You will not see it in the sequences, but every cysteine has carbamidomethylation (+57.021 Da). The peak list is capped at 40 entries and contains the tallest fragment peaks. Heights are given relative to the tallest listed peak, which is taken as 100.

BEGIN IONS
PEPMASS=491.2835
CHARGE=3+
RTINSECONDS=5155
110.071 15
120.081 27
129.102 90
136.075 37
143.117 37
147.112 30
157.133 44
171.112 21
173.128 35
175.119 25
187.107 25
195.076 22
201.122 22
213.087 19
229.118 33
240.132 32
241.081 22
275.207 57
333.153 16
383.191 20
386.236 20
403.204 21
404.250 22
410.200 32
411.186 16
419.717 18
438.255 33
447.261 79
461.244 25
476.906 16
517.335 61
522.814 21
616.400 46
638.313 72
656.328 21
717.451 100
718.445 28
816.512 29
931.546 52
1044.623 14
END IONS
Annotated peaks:
y1-18	129.10
int(GL-28)	143.12
y1	147.11
int(GL)	171.11
int(VT-28)	173.13
int(VT)	201.12
int(ID)	229.12
b2-17	241.08
y2	275.21
y3-18	386.24
y3	404.25
b4-18	410.20
b4-17	411.19
y4	517.34
y9^2	522.81
y5	616.40
b6-18	638.31
b6	656.33
y6	717.45
y7	816.51
y8	931.55
y9	1044.62
Assignment: QEGLIDVTVLEKK (prob. 0.99)
PTMs: none | Theoretical neutral mass: 1470.8294 Da | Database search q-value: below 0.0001 | Protein's organism: Bacillus atrophaeus | Observed mass: 1470.829 Da | Order taken from the database: Q1-L4

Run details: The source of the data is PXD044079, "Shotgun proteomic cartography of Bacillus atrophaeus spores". Source organism: Bacillus atrophaeus ATCC 9372. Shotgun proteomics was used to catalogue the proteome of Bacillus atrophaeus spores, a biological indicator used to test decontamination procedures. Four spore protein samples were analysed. Sample details: strain: ATCC 9372; material: spores; extract: SDS-PAGE single band, trypsin digest. The peptides come from proteins digested with trypsin. The instrument in this experiment was Q Exactive HF.